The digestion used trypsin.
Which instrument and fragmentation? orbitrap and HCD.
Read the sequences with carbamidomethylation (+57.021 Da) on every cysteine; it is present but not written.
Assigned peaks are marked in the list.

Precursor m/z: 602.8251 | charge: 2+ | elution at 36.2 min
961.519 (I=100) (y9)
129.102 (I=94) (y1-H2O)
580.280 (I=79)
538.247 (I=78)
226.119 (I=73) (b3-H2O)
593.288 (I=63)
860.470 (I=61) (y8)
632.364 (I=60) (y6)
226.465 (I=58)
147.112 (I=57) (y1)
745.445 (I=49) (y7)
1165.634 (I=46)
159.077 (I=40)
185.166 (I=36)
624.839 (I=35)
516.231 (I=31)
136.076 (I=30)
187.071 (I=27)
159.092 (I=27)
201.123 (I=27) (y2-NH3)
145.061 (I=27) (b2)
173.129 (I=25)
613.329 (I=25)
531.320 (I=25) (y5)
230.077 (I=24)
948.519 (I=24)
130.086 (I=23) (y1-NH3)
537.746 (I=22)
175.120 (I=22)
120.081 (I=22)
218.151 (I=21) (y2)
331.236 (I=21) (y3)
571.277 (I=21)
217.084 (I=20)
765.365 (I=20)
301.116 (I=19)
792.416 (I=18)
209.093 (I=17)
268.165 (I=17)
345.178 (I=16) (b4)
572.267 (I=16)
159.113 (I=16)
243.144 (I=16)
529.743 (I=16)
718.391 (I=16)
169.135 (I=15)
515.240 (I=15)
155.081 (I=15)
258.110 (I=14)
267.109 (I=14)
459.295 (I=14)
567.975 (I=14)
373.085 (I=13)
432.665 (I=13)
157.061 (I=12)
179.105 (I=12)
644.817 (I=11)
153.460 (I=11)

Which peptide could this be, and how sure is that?
GSVTDLTAELAK (prob. 0.99)

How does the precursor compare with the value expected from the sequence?
Taking 602.8246 as the calculated m/z, the error equals +0.8 ppm.